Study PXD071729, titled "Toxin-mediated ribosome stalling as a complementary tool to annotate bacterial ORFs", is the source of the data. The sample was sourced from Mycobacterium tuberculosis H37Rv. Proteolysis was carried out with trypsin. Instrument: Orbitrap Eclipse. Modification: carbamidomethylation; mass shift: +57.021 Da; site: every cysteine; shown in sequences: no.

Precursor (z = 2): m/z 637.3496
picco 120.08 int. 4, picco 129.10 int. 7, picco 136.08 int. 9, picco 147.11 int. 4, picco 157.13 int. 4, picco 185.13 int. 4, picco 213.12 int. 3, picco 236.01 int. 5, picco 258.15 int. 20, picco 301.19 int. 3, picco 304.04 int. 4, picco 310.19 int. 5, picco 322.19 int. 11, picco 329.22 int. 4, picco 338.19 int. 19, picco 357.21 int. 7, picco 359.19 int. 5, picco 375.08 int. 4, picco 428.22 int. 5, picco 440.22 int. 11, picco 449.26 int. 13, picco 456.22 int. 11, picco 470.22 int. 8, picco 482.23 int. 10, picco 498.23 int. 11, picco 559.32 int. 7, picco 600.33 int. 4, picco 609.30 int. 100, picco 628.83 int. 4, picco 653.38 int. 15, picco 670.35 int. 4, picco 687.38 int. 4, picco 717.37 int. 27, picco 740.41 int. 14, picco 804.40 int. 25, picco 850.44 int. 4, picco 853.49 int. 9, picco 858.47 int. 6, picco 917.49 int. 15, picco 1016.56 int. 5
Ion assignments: 717.37 = y7, 359.19 = y7(2+), 804.40 = y8, 917.49 = y9, 1016.56 = y10, 258.15 = b3, 357.21 = b4, 653.38 = y7-64, 740.41 = y8-64, 853.49 = y9-64, 329.22 = a4
Peptide call: TGVVLSPAGGM(ox)LR, probability 90%
Explained intensity: 33%; Backbone bonds with an ion: 4 of 12